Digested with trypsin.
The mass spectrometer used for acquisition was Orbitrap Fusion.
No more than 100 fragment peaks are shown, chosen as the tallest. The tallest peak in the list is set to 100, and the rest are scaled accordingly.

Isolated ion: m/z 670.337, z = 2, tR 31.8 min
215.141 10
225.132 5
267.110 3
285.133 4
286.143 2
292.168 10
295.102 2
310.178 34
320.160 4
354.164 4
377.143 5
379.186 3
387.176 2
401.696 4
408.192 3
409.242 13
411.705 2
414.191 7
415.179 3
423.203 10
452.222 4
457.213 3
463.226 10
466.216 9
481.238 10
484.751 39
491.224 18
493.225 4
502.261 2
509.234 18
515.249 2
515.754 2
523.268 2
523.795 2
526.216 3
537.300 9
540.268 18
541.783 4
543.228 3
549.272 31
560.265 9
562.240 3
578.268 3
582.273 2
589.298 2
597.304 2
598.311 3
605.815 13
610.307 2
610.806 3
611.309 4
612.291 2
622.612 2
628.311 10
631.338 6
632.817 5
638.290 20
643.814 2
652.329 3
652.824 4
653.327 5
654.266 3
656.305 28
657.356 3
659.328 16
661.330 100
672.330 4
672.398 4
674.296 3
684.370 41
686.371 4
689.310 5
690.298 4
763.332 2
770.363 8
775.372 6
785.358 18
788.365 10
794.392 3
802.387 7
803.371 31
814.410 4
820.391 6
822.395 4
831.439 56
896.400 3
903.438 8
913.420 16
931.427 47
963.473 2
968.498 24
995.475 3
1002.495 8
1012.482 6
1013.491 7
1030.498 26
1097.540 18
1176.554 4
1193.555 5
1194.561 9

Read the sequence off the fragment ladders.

Neutral precursor mass: 1338.659 Da, from m/z 670.337 at charge 2+.

y ions, from the C-terminus, starting at water plus a proton (19.018):
y2 310.178: +291.160 = a gap (could be K + Y, in either order)
y3 409.242: +99.064 = V
y4 537.300: +128.058 = Q
y5 684.370: +147.070 = F
y6 831.439: +147.069 = F
y7 968.498: +137.059 = H
y8 1097.540: +129.042 = E
Step from the last y ion to MH+: 242.13 = a gap (could be E + L/I, or K + N, in either order)

The b-ion series, read from the N-terminus, with a start of 1.007 (one proton):
b ion 509.234: +508.227 = a gap (residues unknown)
b ion 656.305: +147.071 = F
b ion 803.371: +147.066 = F
b ion 931.427: +128.056 = Q
b ion 1030.498: +99.071 = V
b ion 1193.555: +163.057 = Y
What remains between the final b ion and the whole peptide (MH+, less water)? 128.10 = K

Combined: (242.13 Da)EHFFQVYK. These steps give only the mass of each gap.

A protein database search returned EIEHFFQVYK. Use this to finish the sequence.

242.13: EI, 242.127 by calculation
Calculated mass 1338.661 Da; observed 1338.659 Da.

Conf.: 0.99
Fragment matches:
661.330 → parent-H2O++
831.439 → y6+
931.427 → b7+
684.370 → y5+
484.751 → y7++
310.178 → y2+
803.371 → b6+
549.272 → y8++
656.305 → b5+
1030.498 → b8+
968.498 → y7+
638.290 → b5-H2O+
785.358 → b6-H2O+
1097.540 → y8+
509.234 → b4+
491.224 → b4-H2O+
540.268 → y8-H2O++
913.420 → b7-H2O+
605.815 → y9++
409.242 → y3+
215.141 → a2+
481.238 → a4+
628.311 → a5+
423.203 → int. FFQ
466.216 → b7++
537.300 → y4+
1002.495 → a8+
903.438 → a7+
1013.491 → b8-H2O+ isotope
775.372 → a6+
1012.482 → b8-H2O+
1193.555 → b9+
354.164 → b3-H2O+
814.410 → y6-NH3+
285.133 → int. HF
267.110 → int. EH
457.213 → b7-H2O++
515.754 → b8++
597.304 → y9-NH3++